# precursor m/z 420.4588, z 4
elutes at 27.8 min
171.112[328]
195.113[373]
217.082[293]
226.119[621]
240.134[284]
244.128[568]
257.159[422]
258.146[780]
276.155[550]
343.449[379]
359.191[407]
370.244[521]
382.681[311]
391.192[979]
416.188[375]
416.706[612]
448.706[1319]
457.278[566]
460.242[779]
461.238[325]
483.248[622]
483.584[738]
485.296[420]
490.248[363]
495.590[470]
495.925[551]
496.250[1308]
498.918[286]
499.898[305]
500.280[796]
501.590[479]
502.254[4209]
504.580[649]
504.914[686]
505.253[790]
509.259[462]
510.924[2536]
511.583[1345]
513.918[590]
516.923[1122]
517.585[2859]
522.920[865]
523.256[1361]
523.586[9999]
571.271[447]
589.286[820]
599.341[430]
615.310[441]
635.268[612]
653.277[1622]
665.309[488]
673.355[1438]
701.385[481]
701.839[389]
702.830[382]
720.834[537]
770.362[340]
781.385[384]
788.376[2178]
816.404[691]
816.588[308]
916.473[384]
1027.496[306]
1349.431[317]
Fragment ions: 276.155 -> y2 +EK | 460.242 -> y4 +PS | 589.286 -> y5 +E | 359.191 -> y6^2+ +K | 171.112 -> b2 +IG | 258.146 -> b3 +S | 571.271 -> y5-H2O | 702.830 -> y13-NH3^2+ | 240.134 -> b3-H2O
Sequence: IGSAENTSTTKEPSEK, probable, 90%
Chemical formula: C68H115N19O30; Calculated monoisotopic mass: 1677.8057 Da; Bonds covered: 6 of 15; Protein match: E3 ubiquitin-protein ligase RBBP6 (Rbbp6, A0A9J7FVJ3); Protein positions: 1219-1234; Taxon: Cricetulus griseus

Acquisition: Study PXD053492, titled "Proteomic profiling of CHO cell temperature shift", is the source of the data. Species of origin: Cricetulus griseus. The proteins underwent trypsin digestion. How were the spectra acquired? On Orbitrap Eclipse, using HCD.